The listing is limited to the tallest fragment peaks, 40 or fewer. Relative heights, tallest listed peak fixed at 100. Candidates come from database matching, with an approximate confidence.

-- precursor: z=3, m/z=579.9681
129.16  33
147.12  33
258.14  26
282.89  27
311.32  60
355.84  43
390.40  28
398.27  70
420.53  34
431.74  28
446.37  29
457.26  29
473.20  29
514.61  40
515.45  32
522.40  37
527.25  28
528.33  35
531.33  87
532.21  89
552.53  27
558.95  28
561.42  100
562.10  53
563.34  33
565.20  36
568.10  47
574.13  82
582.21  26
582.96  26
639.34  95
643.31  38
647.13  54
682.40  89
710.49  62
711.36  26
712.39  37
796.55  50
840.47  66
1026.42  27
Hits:
1) RAAVPSGASTGAHEAVEK: 0.99
Error: +1.1 ppm | Intensity explained: 60% | Protein: Enolase (eno, A0A147HUF2) | Protein positions: 34-51 | Precursor neutral mass: 1736.882 Da | Residues the ladder does not order: A2-V4, P5-G7, S9-T10, G11-A12, H13-E14, V16-E17
Fragment annotation: a1 or y1-H2O at 129.16, y1 at 147.12, y2-H2O at 258.14, b6-H2O^2 at 282.89, b8^2 at 355.84, b9-H2O^2 at 390.40, b4 at 398.27, b14^3 at 431.74, y4 at 446.37, y10^2 at 514.61, y17^3 at 528.33, b17^3 at 531.33, precursor-H2O^3 at 574.13, b13^2 or b6 at 582.21, b7 at 639.34, b14^2 at 647.13, b15^2 at 682.40, b8 at 710.49, b8+i at 711.36, y6 at 712.39, b17^2 at 796.55, y8 at 840.47, b12 at 1026.42

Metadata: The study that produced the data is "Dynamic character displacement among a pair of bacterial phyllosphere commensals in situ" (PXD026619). Species listed for the study: Rhizobium sp. Leaf68 and Sphingomonas sp. Leaf257. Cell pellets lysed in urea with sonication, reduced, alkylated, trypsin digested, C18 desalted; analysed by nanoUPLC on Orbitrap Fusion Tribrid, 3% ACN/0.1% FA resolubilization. Enzyme: trypsin. The instrument in this experiment was Orbitrap Fusion; ions were fragmented by HCD. Expect fragment mass errors of up to 0.5 m/z.